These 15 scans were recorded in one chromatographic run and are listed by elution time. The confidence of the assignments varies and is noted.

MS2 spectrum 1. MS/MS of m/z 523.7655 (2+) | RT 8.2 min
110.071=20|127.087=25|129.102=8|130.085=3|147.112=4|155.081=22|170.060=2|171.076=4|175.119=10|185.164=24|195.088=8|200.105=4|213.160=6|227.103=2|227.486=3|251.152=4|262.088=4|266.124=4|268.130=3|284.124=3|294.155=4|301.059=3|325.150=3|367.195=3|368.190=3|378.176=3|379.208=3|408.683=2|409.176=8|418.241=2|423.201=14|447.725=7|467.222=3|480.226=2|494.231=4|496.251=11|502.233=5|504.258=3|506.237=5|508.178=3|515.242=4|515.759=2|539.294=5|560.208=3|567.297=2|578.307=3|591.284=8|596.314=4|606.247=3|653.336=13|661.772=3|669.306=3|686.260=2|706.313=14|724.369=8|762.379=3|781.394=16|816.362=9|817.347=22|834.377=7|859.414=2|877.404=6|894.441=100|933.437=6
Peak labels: y1 +K = 147.112, y3 +GY = 367.195, y4 +H = 504.258, y5 +S = 591.284, y6 +N[+0.9840] = 706.313, y7 +Q = 834.377, y8 +V = 933.437, y8(2+) = 467.222, b2 +IV = 213.160, y1-H2O = 129.102, y1-NH3 = 130.085, y7-H2O = 816.362, y7-NH3 = 817.347, y7-H2O(2+) = 408.683, y7-NH3(2+) = 409.176, a2 = 185.164, imm H = 110.071
Putative IDs: {"IVQN[+0.9840]SHGYK": 0.99}
PTMs: deamidation on N4
Calculated monoisotopic mass: 1045.5193 Da
Precursor neutral mass: 1045.516 Da

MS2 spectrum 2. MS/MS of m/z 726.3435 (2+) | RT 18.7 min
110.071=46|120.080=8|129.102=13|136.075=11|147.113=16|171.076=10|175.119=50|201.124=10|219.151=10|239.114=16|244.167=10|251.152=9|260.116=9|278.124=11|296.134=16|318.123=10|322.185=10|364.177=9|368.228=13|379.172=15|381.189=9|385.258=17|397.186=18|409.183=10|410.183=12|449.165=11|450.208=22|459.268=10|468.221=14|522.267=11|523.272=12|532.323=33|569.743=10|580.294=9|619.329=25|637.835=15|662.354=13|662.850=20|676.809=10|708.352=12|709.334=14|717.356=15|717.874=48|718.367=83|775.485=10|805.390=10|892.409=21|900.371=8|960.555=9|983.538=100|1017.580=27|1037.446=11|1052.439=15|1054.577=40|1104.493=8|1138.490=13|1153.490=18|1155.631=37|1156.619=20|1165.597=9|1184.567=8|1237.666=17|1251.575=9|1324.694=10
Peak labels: y1 +K = 147.113, y7 = 900.371, y8 +H = 1037.446, y9 +T = 1138.490, y9(2+) = 569.743, y10 +L = 1251.575, y11(2+) +T = 676.809, b2 +VT = 201.124, y1-H2O = 129.102, imm H = 110.071
Putative IDs: {"VTLTHEEEAC[+57.0215]LK with a sodium ion in place of a proton (+21.982 Da); the site is not settled": 0.40, "other": 0.60}
Precursor neutral mass: 1450.672 Da

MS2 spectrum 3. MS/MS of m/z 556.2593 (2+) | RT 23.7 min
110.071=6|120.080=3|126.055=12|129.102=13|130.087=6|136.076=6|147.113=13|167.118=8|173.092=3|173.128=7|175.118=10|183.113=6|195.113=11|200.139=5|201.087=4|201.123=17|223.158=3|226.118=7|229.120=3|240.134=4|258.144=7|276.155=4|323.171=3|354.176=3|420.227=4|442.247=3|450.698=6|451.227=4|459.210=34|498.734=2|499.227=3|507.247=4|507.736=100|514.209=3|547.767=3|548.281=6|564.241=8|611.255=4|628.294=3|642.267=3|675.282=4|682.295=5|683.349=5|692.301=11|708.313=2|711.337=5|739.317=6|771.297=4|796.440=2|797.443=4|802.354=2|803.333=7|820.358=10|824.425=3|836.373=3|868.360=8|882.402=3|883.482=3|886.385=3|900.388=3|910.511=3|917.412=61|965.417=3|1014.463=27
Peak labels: y1 +K = 147.113, y2 +E = 276.155, y4 +C[+57.0215]Q = 564.241, y5 +Q = 692.301, y6 +Q = 820.358, y7 +P = 917.412, y7(2+) = 459.210, y8 +P = 1014.463, y8(2+) = 507.736, b2 +PP = 195.113, b4 +PQ = 420.227, b5 +Q = 548.281, b6 +C[+57.0215] = 708.313, b7 +Q = 836.373, b8 +E = 965.417, y1-H2O = 129.102, y1-NH3 = 130.087, y2-H2O = 258.144, y5-NH3 = 675.282, y6-H2O = 802.354, y6-NH3 = 803.333, y7-NH3 = 900.388, y7-NH3(2+) = 450.698, y8-H2O(2+) = 498.734, y8-NH3(2+) = 499.227, a2 = 167.118, int. PQ = 226.118, int. PPQ = 323.171, int. PQQ = 354.176, int. PPQQ = 451.227, int. PQQC[+57.0215] = 514.209, int. PPQQC[+57.0215] = 611.255, int. PQQC[+57.0215]Q = 642.267, int. PPQQC[+57.0215]Q = 739.317
Putative IDs: {"PPPQQC[+57.0215]QEK": 0.99}
PTMs: carbamidomethylation on C6
Calculated monoisotopic mass: 1110.5128 Da
Precursor neutral mass: 1110.504 Da
Peptide ends: one end was not made by the enzyme

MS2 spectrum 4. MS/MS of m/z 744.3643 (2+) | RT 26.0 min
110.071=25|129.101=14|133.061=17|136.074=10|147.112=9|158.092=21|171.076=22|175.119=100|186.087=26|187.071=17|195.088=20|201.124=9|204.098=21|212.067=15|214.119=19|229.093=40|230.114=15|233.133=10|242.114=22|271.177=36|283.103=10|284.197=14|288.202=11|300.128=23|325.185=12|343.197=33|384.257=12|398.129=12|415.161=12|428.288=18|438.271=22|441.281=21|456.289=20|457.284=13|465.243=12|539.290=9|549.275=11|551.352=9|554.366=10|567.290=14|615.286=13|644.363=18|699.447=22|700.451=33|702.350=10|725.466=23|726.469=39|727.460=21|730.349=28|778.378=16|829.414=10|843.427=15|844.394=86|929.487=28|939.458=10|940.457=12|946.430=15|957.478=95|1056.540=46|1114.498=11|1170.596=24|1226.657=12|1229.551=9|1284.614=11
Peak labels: y1 +N = 133.061, y2 +A = 204.098, b3 +GAT = 230.114, b4 +L = 343.197, b6 +SH = 567.290, b7 +Y = 730.349, b8 +N = 844.394, b9 +I = 957.478, b10 +V = 1056.540, b11 +N = 1170.596, b12 +N = 1284.614, y2-H2O = 186.087, y2-NH3 = 187.071, y3-H2O = 300.128, y4-NH3 = 415.161, b4-H2O = 325.185, b6-H2O = 549.275, b9-H2O = 939.458, b9-NH3 = 940.457, a6 = 539.290, a9 = 929.487, imm H = 110.071, imm Y = 136.074
Putative IDs: {"GATLSHYNIVNNAN": 0.99}
PTMs: none
Calculated monoisotopic mass: 1486.7165 Da
Precursor neutral mass: 1486.714 Da
Peptide ends: one end was not made by the enzyme

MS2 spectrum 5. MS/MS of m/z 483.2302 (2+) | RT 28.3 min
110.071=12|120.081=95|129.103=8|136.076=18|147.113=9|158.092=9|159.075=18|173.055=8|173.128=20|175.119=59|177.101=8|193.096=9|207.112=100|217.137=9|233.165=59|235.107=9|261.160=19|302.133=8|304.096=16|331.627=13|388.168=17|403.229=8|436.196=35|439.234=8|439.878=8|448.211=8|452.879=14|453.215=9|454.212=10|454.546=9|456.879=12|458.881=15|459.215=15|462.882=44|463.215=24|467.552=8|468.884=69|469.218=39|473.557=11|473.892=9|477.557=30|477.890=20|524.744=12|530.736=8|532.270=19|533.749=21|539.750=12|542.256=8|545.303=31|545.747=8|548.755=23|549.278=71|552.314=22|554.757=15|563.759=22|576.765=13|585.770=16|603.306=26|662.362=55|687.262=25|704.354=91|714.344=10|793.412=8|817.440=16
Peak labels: y1 +R = 175.119, y3 +C[+57.0215]T = 436.196, y4 +I = 549.278, y5 +L = 662.362, y6 +M = 793.412, b2 +N[+0.9840]G = 173.055, b3 +M = 304.096, y1-NH3 = 158.092
Putative IDs: {"N[+0.9840]GMLIC[+57.0215]TR": 0.98}
PTMs: deamidation on N1 and carbamidomethylation on C6
Calculated monoisotopic mass: 964.4470 Da
Precursor neutral mass: 964.446 Da

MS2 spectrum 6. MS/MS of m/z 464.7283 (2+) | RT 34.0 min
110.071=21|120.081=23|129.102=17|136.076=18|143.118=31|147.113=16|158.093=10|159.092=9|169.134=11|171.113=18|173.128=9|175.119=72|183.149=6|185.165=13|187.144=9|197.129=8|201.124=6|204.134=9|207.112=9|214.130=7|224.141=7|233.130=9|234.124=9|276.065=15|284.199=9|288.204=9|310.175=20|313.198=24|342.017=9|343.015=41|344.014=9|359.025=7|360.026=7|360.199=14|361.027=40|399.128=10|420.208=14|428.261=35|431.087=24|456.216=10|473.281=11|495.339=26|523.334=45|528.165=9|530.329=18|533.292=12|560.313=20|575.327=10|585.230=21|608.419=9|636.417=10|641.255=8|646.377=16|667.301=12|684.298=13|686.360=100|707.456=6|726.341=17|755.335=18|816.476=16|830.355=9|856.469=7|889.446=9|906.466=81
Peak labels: y1 +R = 175.119, y2 +L = 288.204, y4 +EI = 530.329, b3 +NFD[+21.9819] = 399.128, b4 +E = 528.165, b5 +I = 641.255, y1-NH3 = 158.093, a2 = 234.124, p-NH3(2+) = 456.216, imm F = 120.081
Putative IDs: {"NFDEILR with a sodium ion in place of a proton (+21.982 Da) (unlocalised)": 0.40, "other": 0.60}
Precursor neutral mass: 927.442 Da

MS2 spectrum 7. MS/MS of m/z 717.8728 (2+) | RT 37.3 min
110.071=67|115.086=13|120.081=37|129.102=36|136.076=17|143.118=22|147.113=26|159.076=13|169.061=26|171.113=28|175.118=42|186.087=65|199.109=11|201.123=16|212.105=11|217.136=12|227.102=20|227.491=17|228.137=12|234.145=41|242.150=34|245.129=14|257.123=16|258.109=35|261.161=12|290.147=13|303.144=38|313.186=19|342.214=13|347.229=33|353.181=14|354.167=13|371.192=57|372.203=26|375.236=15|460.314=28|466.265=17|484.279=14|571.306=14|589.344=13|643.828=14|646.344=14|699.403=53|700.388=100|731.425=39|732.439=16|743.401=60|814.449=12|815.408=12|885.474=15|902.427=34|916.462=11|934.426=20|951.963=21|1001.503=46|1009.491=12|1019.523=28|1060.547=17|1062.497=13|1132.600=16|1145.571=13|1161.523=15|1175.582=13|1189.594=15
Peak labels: y2 +HF = 303.144, y8 = 1009.491, b2 +AV = 171.113, b3 +A = 242.150, b4 +A = 313.186, b10 = 1019.523, b11 +I = 1132.600, y10-H2O = 1175.582, a2 = 143.118, imm H = 110.071, imm F = 120.081
Putative IDs: {"AVAAINHVQDIHF": 0.40, "other": 0.60}
Precursor neutral mass: 1433.731 Da

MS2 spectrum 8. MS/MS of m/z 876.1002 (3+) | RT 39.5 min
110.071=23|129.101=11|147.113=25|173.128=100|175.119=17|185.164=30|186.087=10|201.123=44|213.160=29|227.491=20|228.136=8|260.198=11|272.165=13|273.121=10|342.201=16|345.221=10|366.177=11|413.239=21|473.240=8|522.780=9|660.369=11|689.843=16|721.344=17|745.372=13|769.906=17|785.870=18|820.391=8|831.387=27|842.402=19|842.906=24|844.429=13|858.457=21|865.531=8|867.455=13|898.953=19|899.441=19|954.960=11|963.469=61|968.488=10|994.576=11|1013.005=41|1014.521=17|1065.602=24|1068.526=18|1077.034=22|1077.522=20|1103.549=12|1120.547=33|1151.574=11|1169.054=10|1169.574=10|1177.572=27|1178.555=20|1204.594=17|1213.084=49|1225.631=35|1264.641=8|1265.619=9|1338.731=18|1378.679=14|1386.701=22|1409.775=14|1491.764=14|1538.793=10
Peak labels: y1 +R = 175.119, y12(2+) = 721.344, y13(2+) +E = 785.870, y14(2+) +L = 842.402, y15(2+) +L = 898.953, y16(2+) +E = 963.469, y17(2+) +V = 1013.005, y18(2+) +Q = 1077.034, y19(2+) +S = 1120.547, y21(2+) +AN = 1213.084, b2 +SI = 201.123, b3 +A = 272.165, b5 +NS = 473.240, b21(2+) = 1177.572, y16-NH3(2+) = 954.960, y18-NH3(2+) = 1068.526, y21-NH3(2+) = 1204.594, b21-NH3(2+) = 1169.054, a2 = 173.128, int. AN = 186.087, int. QV = 228.136, int. ANS = 273.121, int. VEL = 342.201, imm H = 110.071, y14(2+) isotope = 842.906
Putative IDs: {"SIANSQVELLENC[+57.0215]GHSVVMERPR at M+1": 0.99}
PTMs: carbamidomethylation on C13
Calculated monoisotopic mass: 2624.2799 Da
Precursor neutral mass: 2625.279 Da (M+1 peak)

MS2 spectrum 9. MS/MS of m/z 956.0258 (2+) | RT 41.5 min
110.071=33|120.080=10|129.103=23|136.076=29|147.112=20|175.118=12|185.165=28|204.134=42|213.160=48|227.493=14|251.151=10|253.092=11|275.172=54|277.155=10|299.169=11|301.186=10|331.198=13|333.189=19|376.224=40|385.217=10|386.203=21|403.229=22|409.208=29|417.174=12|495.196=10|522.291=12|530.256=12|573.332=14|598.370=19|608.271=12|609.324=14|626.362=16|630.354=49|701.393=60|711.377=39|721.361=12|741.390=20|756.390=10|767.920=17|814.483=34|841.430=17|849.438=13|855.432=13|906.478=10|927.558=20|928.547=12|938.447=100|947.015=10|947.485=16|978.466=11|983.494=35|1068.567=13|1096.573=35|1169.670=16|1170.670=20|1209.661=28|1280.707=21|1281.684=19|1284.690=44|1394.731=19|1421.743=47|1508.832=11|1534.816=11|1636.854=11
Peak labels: y1 +K = 147.112, y2 +G = 204.134, y3 +A = 275.172, y4 +Q = 403.229, y6 +GL = 573.332, y7 +G = 630.354, y8 +A = 701.393, y9 +L = 814.483, y10 +L = 927.558, y12 +NQ = 1169.670, y13 +D = 1284.690, y14 +H = 1421.743, y14(2+) = 711.377, y15 +L = 1534.816, y15(2+) = 767.920, y16(2+) +Y = 849.438, b2 +VL = 213.160, b3 +Y = 376.224, b5 +LH = 626.362, b6 +D = 741.390, b7 +N = 855.432, b8 +Q = 983.494, b9 +L = 1096.573, b10 +L = 1209.661, b11 +A = 1280.707, b13 +GG = 1394.731, y1-H2O = 129.103, y4-H2O = 385.217, y4-NH3 = 386.203, a2 = 185.165, a5 = 598.370, p-NH3(2+) = 947.015, int. LH = 251.151, int. HD = 253.092, int. LY = 277.155, int. GLQ = 299.169, int. HDNQ = 495.196, imm H = 110.071, imm Y = 136.076, y12 isotope = 1170.670
Putative IDs: {"VLYLHDNQLLAGGLQAGK at M+1": 0.99}
PTMs: none
Calculated monoisotopic mass: 1909.0421 Da
Precursor neutral mass: 1910.037 Da (M+1 peak)

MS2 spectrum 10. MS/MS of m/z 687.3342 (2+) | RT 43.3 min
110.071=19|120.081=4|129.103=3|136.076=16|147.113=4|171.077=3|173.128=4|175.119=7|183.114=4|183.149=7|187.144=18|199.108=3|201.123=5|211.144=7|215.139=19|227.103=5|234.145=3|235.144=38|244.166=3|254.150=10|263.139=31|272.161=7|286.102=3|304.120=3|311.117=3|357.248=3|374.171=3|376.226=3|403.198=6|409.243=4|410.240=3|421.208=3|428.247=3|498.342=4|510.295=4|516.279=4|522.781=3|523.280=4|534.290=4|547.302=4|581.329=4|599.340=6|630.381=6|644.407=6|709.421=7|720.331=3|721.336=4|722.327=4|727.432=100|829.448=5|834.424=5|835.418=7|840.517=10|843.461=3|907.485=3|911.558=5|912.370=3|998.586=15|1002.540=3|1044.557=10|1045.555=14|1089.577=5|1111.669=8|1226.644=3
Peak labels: y1 +K = 147.113, y2 +S = 234.145, y8 = 907.485, y1-H2O = 129.103, b2-H2O = 171.077, b3-H2O = 286.102, imm F = 120.081, imm Y = 136.076
Putative IDs: {"STDYGIFQIN[+0.9840]SK": 0.15, "STDYGIFQ[+0.9840]INSK": 0.15, "other": 0.70}
Localization is not certain.
Precursor neutral mass: 1372.654 Da

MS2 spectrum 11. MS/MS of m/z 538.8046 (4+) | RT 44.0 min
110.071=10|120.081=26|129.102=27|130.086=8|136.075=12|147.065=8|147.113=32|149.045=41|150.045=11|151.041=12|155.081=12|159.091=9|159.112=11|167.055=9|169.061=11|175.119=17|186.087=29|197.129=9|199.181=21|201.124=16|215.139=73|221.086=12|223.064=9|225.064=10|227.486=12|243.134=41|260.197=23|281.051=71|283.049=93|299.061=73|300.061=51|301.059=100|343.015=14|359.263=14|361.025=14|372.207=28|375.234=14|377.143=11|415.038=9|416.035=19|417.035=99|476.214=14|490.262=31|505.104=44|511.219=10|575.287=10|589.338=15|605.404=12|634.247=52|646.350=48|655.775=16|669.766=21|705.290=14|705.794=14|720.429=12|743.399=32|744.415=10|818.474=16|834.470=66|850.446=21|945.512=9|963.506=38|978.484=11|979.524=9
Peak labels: -
Putative IDs: unassigned
Precursor neutral mass: 2151.189 Da

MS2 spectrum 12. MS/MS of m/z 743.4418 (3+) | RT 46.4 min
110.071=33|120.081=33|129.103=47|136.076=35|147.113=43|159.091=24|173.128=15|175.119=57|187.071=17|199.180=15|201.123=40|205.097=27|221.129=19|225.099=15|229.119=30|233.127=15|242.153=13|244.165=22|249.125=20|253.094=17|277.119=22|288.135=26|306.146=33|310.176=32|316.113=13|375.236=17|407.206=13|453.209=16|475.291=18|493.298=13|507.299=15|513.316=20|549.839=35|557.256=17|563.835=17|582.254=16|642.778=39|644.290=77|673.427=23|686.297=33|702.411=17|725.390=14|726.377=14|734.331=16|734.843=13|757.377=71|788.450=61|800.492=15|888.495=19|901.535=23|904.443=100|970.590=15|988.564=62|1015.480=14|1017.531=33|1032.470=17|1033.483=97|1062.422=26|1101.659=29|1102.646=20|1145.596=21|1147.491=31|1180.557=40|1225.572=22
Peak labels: y1 +K = 147.113, y7 = 673.427, y8 +N[+0.9840] = 788.450, y9 +L = 901.535, y10 +S = 988.564, y11 +I = 1101.659, b10(2+) = 507.299, b11(2+) +I = 563.835, y1-H2O = 129.103
Putative IDs: {"KVAGM[+15.9949]AKPTLIISLN[+0.9840]GGVVTIK at M+1": 0.35, "other": 0.65}
Precursor neutral mass: 2227.304 Da (M+1 peak)

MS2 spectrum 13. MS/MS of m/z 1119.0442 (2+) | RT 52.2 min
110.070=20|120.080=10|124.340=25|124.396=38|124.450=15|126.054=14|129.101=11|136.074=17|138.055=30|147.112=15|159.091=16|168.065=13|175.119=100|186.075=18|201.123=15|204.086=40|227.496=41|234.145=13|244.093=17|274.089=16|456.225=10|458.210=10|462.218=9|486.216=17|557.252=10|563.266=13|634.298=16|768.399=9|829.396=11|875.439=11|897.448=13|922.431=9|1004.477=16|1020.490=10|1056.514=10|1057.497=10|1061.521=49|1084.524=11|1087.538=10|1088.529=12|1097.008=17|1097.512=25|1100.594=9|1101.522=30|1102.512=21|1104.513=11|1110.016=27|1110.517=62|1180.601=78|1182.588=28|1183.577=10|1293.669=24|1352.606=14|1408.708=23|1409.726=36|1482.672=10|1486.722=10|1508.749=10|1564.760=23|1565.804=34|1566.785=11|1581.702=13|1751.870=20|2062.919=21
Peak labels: -
Putative IDs: no reliable match
Precursor neutral mass: 2236.074 Da

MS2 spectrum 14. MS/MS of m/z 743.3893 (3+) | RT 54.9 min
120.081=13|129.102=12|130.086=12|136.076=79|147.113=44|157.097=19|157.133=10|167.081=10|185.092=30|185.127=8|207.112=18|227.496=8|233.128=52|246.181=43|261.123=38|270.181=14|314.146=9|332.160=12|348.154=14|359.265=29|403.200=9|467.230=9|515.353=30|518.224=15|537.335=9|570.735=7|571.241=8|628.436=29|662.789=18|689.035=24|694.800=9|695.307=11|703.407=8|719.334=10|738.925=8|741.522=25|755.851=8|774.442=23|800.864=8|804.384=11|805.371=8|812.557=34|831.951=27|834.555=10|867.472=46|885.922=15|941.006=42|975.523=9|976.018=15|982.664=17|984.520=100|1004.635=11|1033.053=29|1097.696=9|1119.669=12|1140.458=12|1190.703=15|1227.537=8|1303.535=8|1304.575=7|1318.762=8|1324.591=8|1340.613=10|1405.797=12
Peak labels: y1 +K = 147.113, y2 +V = 246.181, y3 +L = 359.265, y5 +GV = 515.353, y6 +I = 628.436, y7 +L = 741.522, y8 +A = 812.557, y10 +GL = 982.664, y11 +D[+21.9819] = 1119.669, y12 +A = 1190.703, y13 +Q = 1318.762, y14 +S = 1405.797, y14(2+) = 703.407, y15(2+) +A = 738.925, y16(2+) +A = 774.442, y17(2+) +D = 831.951, y18(2+) +A = 867.472, y19(2+) +F = 941.006, y20(2+) +S = 984.520, y21(2+) +P = 1033.053, y21(3+) = 689.035, b2 +YP = 261.123, b3 +S = 348.154, b13 = 1303.535, y1-H2O = 129.102, y1-NH3 = 130.086, y20-H2O(2+) = 975.523, y20-NH3(2+) = 976.018, a2 = 233.128, int. GV = 157.097, int. LA-CO = 157.133, int. PS-H2O = 167.081, int. PS = 185.092, int. LA = 185.127, int. IGV = 270.181, int. PSF-H2O = 314.146, int. PSF = 332.160, int. PSFAD = 518.224, imm F = 120.081, imm Y = 136.076
Putative IDs: {"YPSFADAASQADGLALIGVLVK with a sodium ion in place of a proton (+21.982 Da); the site is not settled": 0.90}
Precursor neutral mass: 2227.146 Da

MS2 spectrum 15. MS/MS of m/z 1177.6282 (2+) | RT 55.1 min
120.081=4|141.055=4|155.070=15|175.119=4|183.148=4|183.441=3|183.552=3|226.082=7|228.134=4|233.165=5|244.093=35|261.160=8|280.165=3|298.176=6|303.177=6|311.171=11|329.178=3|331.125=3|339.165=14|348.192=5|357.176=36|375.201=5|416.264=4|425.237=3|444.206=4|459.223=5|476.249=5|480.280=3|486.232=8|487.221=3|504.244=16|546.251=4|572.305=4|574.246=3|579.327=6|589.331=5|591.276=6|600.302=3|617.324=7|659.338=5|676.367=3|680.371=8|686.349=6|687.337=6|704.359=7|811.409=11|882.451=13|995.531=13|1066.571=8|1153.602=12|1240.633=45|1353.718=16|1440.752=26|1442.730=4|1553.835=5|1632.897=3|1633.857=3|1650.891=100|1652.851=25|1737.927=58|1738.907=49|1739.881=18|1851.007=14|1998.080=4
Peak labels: y1 +R = 175.119, y3 +GA = 303.177, y4 +L = 416.264, y5 +Y = 579.327, y6 +T = 680.371, y7 +M = 811.409, y8 +A = 882.451, y9 +L = 995.531, y10 +A = 1066.571, y11 +S = 1153.602, y12 +S = 1240.633, y13 +I = 1353.718, y14 +S = 1440.752, y15 +L = 1553.835, y16 +P = 1650.891, y17 +S = 1737.927, y18 +L = 1851.007, y19 +F = 1998.080, b2 +EN = 244.093, b3 +I = 357.176, b4 +F = 504.244, b5 +L = 617.324, b6 +S = 704.359, y16-NH3 = 1633.857, b2-H2O = 226.082, b3-H2O = 339.165, b4-H2O = 486.232, b4-NH3 = 487.221, b5-NH3 = 600.302, b6-H2O = 686.349, b6-NH3 = 687.337, a3 = 329.178, a4 = 476.249, a5 = 589.331, a6 = 676.367, int. NI = 228.134, int. IF-CO = 233.165, int. IF = 261.160, int. LSP-H2O = 280.165, int. LSP = 298.176, int. FLS = 348.192, int. NIF = 375.201, imm F = 120.081
Putative IDs: {"ENIFLSPLSISSALAMTYLGAR": 0.75, "other": 0.25}
Precursor neutral mass: 2353.242 Da

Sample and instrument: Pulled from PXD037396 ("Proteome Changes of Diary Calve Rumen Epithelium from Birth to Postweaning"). Species: Bos taurus. The sample: strain: Holstein; material: rumen epithelium. The proteins were cleaved with trypsin. The peptide ions were fragmented by HCD; the mass spectrometer was Q Exactive HF.